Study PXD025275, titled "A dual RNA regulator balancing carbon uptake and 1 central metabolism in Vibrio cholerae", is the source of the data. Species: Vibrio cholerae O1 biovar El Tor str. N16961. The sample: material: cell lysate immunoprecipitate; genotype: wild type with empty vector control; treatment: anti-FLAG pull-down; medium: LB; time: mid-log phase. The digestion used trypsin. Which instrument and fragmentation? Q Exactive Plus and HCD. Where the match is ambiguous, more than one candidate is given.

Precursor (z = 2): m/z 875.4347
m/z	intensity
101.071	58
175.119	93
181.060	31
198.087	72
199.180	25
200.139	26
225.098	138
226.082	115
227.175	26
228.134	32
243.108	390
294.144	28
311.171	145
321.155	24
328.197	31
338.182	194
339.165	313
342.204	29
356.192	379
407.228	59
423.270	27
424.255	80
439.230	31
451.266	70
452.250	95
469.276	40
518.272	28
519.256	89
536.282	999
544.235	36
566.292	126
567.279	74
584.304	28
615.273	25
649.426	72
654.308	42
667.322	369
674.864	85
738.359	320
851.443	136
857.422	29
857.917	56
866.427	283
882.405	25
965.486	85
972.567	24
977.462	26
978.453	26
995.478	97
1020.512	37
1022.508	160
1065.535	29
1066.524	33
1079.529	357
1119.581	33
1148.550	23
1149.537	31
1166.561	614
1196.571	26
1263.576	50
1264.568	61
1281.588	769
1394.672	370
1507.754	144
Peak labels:
mz,ion
101.071,a_1
175.119,y_1
199.180,int(LL-CO)
200.139,int(NL-CO)
225.098,b_2-H2O
226.082,b_2-NH3
227.175,int(LL)
228.134,int(NL)
243.108,b_2
321.155,y_2-NH3
328.197,a_3
338.182,y_2
339.165,b_3-NH3
342.204,int(LLD)
356.192,b_3
439.230,y_3
451.266,b_4-H2O
452.250,b_4-NH3
469.276,b_4
518.272,y_4-H2O
519.256,y_4-NH3
536.282,y_4
566.292,b_5-H2O
567.279,b_5-NH3
584.304,b_5
654.308,b_6-NH3
667.322,y_5
738.359,y_6
851.443,y_7
866.427,precursor-H2O++
965.486,y_8
995.478,b_10-NH3
1022.508,y_9
1065.535,b_11-H2O
1066.524,b_11-NH3
1079.529,y_10
1148.550,y_11-H2O
1149.537,y_11-NH3
1166.561,y_11
1196.571,b_12-H2O
1263.576,y_12-H2O
1264.568,y_12-NH3
1281.588,y_12
1394.672,y_13
1507.754,y_14
Top candidate: QNLLDSGGNLAMPTYR
Confidence in the match: 99%
Error: +1.9 ppm | Bond coverage: 14 of 15 | Protein match: Membrane protein insertase YidC (yidC, Q9KVY4) | Species: Vibrio cholerae | Measured neutral mass: 1748.855 Da